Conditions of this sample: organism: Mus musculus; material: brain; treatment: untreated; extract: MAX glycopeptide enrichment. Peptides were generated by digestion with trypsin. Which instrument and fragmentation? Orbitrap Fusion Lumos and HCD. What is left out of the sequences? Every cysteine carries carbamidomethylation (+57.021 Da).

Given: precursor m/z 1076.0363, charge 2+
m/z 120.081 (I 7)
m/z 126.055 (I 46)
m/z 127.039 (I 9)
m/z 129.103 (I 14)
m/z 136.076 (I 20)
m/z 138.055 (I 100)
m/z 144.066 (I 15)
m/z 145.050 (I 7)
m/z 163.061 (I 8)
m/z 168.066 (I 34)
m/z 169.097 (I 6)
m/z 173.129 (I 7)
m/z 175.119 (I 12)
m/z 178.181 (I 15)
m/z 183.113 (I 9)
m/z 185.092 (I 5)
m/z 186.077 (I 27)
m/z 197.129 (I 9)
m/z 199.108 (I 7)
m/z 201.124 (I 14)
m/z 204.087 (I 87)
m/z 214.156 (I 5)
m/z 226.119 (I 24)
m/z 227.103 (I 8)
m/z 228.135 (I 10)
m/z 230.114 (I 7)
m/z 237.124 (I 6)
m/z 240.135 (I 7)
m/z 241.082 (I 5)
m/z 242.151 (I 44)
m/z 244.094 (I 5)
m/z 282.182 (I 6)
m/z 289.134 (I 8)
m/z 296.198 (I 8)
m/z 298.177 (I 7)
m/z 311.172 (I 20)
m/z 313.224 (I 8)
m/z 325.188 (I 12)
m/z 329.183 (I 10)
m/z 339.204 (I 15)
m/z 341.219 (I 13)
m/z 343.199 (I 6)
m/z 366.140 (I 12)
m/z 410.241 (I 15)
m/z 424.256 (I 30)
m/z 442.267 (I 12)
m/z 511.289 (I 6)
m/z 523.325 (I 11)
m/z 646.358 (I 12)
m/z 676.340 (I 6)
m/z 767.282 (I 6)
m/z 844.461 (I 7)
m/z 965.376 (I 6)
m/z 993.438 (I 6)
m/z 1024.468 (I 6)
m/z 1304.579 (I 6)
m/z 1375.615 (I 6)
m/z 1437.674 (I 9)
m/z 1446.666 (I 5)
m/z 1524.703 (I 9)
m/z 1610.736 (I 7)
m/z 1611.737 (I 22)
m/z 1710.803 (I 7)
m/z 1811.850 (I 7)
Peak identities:
| m/z | ion |
|---|---|
| 237.124 | y2 +AF |
| 646.358 | y6 |
| 844.461 | y8 +PT |
| 1610.736 | y15 |
| 242.151 | b3 +GAI |
| 341.219 | b4 +V |
| 442.267 | b5 +T |
| 424.256 | b5-H2O |
| 523.325 | b6-H2O |
| 214.156 | a3 |
| 313.224 | a4 |
| 120.081 | immonium F |
Match: GAIVTVSSGSCCKPTPQLAAF
Assignment confidence: 90%
PTMs: only the fixed ones; Molecular formula: C92H151N25O30S2; Error: +3.7 ppm; Matched intensity: 18%; Bond coverage: 7 of 20; From protein: Inactive hydroxysteroid dehydrogenase-like protein 1 (Hsdl1, Q8BTX9); Taxon: Mus musculus; Measured neutral mass: 2150.058 Da; Residues whose order the peaks leave open: G1-I3, S7-K13, P14-T15, P16-A19, A20-F21